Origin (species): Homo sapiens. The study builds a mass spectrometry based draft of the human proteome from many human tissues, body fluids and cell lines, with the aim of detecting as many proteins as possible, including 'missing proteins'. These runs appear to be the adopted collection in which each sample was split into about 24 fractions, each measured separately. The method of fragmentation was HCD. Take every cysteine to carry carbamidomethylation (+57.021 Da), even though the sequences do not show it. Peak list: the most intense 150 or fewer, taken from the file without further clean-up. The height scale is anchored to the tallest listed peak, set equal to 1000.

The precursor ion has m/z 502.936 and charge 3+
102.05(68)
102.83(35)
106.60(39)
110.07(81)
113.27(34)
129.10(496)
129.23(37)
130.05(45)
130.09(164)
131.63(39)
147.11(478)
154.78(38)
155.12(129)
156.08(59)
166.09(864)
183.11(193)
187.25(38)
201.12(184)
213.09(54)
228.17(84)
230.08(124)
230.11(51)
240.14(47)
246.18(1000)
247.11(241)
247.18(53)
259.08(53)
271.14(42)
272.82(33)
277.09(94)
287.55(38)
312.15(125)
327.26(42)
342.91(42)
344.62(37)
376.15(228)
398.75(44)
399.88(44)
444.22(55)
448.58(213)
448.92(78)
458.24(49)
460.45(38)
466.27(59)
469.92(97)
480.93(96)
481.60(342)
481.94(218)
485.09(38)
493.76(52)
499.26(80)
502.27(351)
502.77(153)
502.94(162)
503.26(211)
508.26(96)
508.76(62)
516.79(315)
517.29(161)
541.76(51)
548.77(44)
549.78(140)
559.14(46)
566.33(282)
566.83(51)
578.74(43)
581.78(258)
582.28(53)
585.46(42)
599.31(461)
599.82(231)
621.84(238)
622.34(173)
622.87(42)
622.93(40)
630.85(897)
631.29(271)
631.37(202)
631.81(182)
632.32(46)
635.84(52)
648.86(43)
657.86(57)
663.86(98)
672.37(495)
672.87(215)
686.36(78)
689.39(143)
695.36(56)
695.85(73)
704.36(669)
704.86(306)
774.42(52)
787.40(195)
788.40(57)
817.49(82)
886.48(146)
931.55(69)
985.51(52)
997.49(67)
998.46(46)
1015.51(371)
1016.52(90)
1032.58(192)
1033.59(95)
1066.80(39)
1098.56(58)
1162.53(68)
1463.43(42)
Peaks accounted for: 147.11 y1, 246.18 y2, 689.39 y6, 817.49 y7, 466.27 y8(2+), 1032.58 y9, 516.79 y9(2+), 566.33 y10(2+), 630.85 y11(2+), 704.36 y12(2+), 469.92 y12(3+), 247.11 b2, 376.15 b3, 129.10 y1-18, 130.09 y1-17, 228.17 y2-18, 672.37 y6-17, 621.84 y11-18(2+), 695.36 y12-18(2+), 695.85 y12-17(2+), 183.11 b2-64, 312.15 b3-64, 481.60 parent-64(3+), 201.12 int(VT), 259.08 int(M[+15.9949]E-18), 277.09 int(M[+15.9949]E), 444.22 int(TRAD), 102.05 imm E, 247.18 y2+i, 481.94 parent-64(3+)+i, 517.29 y9(2+)+i, 566.83 y10(2+)+i, 622.34 y11-18(2+)+i, 704.86 y12(2+)+i, 1033.59 y9+i
Assignment: VM[+15.9949]EVTNKTRADVK (confidence 0.99)
Share of listed intensity explained: 52%
Cleavages seen: 9 of 12
Species: Homo sapiens
Measured neutral mass: 1505.786 Da
Order not shown by the fragments: T8-D11